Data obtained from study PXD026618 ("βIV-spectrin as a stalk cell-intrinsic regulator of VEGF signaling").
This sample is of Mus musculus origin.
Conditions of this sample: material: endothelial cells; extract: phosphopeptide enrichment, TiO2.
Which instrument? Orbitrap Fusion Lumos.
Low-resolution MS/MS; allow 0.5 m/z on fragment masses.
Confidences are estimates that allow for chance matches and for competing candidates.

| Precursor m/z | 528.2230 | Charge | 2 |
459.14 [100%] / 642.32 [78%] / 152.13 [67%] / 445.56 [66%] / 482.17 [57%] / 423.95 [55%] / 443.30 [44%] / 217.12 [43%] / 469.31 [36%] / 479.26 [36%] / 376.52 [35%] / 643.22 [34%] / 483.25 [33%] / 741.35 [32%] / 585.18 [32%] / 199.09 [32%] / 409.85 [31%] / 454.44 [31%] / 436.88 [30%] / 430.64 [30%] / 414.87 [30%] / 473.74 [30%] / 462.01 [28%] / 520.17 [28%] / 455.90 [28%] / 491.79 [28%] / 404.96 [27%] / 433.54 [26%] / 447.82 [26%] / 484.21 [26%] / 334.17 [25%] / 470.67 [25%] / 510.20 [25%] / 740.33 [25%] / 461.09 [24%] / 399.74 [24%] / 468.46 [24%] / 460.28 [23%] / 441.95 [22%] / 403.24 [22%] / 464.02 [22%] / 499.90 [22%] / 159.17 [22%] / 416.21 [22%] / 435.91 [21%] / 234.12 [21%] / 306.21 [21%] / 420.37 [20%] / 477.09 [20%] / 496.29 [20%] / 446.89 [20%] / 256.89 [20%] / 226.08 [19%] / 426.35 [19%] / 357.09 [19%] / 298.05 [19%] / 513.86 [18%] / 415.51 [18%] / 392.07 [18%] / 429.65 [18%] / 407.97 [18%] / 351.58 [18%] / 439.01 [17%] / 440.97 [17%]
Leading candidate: ESVGGS(+79.97)PQSK (99%)
Elemental formula: C39H67N12O20P; Precursor mass error: -1.7 ppm; Matched intensity: 24%; Protein match: Dematin (Dmtn, Q9WV69); Position in protein: 151-160; Species: Mus musculus; Neutral mass: 1054.431 Da
Ion assignments: b(2)-H2O 199.09 | b(2) 217.12 | y(2) 234.12 | b(3)-H2O 298.05 | y(8)++ 420.37 | y(4) 459.14 | y(4) isotope 460.28 | prec-H3PO4++ 479.26 | y(7)-H3PO4 642.32 | y(7)-H3PO4 isotope 643.22 | y(7) 740.33 | y(8)-H3PO4 741.35